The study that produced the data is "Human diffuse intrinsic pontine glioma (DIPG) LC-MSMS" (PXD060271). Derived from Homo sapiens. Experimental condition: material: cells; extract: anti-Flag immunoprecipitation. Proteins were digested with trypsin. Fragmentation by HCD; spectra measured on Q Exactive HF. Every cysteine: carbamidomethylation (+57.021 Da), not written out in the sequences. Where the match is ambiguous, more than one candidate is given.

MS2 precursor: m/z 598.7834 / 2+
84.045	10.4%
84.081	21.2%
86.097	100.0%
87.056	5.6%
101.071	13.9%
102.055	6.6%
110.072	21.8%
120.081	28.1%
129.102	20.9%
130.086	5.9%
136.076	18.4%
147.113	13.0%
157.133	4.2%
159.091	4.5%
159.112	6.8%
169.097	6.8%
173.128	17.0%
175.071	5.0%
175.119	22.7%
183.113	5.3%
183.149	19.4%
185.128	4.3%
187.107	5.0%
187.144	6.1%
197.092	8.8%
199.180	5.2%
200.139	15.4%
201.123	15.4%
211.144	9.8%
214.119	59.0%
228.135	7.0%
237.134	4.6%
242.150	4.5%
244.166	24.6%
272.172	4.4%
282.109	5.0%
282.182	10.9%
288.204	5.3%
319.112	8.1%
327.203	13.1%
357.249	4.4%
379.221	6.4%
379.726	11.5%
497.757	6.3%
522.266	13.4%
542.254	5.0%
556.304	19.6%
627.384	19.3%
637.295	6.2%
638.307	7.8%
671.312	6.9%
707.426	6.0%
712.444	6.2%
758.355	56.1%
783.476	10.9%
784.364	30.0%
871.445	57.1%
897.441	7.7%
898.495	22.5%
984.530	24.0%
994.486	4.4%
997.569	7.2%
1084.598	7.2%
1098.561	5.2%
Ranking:
1) DSPIFDYSPR: firm, 99%
Modifications: none
Formula: C54H77N13O18
Monoisotopic mass: 1195.5510 Da
Precursor error: +1.1 ppm
Bond coverage: 7 of 9
Source protein: Dystonin (DST, Q03001)
Location: 2214-2223
Order not fixed by the main ion series: D1-S2, Y7-S8
Fragment assignments: 86.097 (immonium L/I) | 784.364 (y6) | 120.081 (immonium F) | 175.119 (y1) | 136.076 (immonium Y) | 522.266 (y4) | 897.441 (y7) | 497.757 (y8²⁺) | 637.295 (y5) | 282.109 (b3-H2O) | 542.254 (b5-H2O) | 175.071 (a2) | 272.172 (y2) | 994.486 (y8)